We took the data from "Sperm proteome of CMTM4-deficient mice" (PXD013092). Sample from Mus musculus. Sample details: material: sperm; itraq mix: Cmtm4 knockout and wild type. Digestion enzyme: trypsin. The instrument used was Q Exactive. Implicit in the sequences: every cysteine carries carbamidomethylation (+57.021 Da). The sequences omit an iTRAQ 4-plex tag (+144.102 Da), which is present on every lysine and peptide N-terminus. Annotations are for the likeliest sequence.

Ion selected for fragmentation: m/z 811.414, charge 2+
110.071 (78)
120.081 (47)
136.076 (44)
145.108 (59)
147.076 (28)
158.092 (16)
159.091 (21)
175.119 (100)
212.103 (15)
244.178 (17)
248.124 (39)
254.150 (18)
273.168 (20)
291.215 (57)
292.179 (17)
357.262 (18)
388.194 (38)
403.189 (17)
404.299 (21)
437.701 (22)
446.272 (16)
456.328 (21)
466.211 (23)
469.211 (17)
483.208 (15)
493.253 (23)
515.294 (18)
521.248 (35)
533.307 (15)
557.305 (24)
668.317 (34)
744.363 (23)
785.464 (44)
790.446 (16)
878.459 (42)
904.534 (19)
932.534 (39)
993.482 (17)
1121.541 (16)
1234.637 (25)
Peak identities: y(1) (175.119); y(7) (878.459); y(8) (993.482); y(9) (1121.541); y(10) (1234.637); b(1) (273.168); b(2) (388.194); b(5) (744.363); y(1)-NH3 (158.092); tag ion (145.108)
Sequence: QDLQDMSQMILR, probability 99%
PTMs: only the fixed ones; Formula: C64[13C]3H116N19[15N]O22S2; Theoretical neutral mass: 1620.8085 Da; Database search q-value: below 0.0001; Protein match: Protein-arginine deiminase type-2 (Padi2, Q08642); Organism: Mus musculus; Measured neutral mass: 1620.813 Da; Residues the ladder does not order: M6-L11